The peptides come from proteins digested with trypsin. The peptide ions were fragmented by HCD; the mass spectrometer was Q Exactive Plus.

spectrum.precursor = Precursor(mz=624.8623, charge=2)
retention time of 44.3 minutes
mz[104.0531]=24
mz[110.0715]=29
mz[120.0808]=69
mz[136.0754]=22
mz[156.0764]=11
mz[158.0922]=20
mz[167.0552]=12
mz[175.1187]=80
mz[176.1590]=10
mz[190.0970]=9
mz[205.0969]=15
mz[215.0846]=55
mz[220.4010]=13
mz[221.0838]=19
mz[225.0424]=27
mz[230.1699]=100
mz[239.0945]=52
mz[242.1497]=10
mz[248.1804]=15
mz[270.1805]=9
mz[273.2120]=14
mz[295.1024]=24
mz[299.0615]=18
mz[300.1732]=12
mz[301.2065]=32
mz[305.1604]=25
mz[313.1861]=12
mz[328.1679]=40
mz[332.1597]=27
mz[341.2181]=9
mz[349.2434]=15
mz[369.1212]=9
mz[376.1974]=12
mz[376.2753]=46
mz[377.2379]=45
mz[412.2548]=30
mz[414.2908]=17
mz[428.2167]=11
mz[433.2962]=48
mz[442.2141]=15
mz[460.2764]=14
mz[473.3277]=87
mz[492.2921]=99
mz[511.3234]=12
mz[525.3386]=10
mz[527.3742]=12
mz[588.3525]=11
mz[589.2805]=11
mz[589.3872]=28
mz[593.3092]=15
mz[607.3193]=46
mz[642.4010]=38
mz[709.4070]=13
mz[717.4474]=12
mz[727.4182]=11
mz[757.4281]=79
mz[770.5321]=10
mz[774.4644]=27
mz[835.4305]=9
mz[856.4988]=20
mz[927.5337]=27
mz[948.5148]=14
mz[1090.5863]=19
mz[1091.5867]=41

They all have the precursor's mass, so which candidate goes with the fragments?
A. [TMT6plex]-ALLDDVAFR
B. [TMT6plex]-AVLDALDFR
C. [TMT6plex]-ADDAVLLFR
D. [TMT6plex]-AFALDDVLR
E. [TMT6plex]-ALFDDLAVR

Choose A, [TMT6plex]-ALLDDVAFR. b and y ions with a match: 12 for A, 4 for B, 4 for C, 3 for D and 5 for E.

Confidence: high, 99%
Matched peaks: [(175.12, "y1"), (492.29, "y4"), (607.32, "y5"), (835.43, "y7"), (948.51, "y8"), (301.21, "b1"), (414.29, "b2"), (527.37, "b3"), (642.40, "b4"), (757.43, "b5"), (856.50, "b6"), (927.53, "b7"), (158.09, "y1-NH3"), (305.16, "y2-NH3"), (376.20, "y3-NH3"), (273.21, "a1"), (120.08, "F immonium"), (230.17, "tag ion")]